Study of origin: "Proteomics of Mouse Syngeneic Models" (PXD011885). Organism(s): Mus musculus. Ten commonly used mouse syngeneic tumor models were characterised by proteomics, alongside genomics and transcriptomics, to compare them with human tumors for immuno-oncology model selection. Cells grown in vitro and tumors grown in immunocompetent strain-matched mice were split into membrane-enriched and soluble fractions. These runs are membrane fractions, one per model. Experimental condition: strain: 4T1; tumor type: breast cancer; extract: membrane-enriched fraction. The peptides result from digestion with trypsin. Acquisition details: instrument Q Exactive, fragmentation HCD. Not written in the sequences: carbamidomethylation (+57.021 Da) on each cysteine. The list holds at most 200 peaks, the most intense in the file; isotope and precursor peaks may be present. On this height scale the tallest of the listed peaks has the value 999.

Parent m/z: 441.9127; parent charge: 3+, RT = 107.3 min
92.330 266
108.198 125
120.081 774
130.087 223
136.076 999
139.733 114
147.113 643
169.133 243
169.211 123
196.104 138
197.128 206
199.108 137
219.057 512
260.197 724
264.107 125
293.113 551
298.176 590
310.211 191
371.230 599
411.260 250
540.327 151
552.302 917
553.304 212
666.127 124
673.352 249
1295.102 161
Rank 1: TPVLFDVYEIK
Probability correct: 0.99
Calculated monoisotopic mass: 1322.7122 Da
Error: +3.1 ppm
Share of listed intensity explained: 80%
Protein's organism: Mus musculus
Peak annotations: 136.076: Imm-Y; 552.302: y4; 120.081: Imm-F; 260.197: y2; 147.113: y1; 371.230: y3-H2O; 298.176: b3; 293.113: int. YE; 411.260: b4; 673.352: b6; 169.133: int. PV-CO; 130.087: y1-NH3; 553.304: y4 iso1; 197.128: int. PV; 310.211: int. PVL; 199.108: b2